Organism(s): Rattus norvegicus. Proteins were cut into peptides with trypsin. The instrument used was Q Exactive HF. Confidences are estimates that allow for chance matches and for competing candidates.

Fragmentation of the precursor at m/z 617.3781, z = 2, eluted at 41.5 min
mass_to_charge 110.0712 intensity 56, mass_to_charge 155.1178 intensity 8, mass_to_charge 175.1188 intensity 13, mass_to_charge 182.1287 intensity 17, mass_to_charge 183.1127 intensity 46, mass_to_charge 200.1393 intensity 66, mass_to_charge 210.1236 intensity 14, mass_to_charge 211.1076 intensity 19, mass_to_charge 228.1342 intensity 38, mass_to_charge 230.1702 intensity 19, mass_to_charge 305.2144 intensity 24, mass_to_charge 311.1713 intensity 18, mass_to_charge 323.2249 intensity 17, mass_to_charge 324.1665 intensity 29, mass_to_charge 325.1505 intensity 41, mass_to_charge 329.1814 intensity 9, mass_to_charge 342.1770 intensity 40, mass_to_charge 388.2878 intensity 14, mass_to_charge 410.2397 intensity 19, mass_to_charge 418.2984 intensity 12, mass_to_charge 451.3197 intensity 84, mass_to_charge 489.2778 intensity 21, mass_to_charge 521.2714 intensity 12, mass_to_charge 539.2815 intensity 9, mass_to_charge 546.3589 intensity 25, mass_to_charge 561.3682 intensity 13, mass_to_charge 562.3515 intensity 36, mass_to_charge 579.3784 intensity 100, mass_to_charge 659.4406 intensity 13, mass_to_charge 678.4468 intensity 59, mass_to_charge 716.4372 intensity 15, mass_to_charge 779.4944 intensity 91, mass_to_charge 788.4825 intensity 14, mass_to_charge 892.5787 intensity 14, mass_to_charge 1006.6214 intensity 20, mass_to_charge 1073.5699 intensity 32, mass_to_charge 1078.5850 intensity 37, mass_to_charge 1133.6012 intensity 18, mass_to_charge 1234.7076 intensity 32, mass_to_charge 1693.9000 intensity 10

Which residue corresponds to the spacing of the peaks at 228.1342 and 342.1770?
The difference is 114.0428, which corresponds to asparagine (N), residue mass 114.0429.

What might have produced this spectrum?
QVNITVQK(tmtpro)
ID confidence: 99%
Could also be: nothing close

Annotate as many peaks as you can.
200.1393 a2+, 210.1236 b2-H2O+, 211.1076 b2-NH3+, 228.1342 b2+, 305.2144 intact tag, 311.1713 int(NIT-H2O), 324.1665 b3-H2O+, 325.1505 b3-NH3+, 329.1814 int(NIT), 342.1770 b3+, 451.3197 y1+, 539.2815 b5-NH3+, 561.3682 y2-H2O+, 562.3515 y2-NH3+, 579.3784 y2+, 678.4468 y3+, 779.4944 y4+, 892.5787 y5+, 1006.6214 y6+

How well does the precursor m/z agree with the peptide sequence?
The mass error is +0.3 ppm, as the calculated m/z is 617.3779.

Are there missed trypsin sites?
There are none.

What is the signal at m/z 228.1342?
The peak at m/z 228.1342 is the ion b2+, which here means the first 2 residues (QV), charge 1+.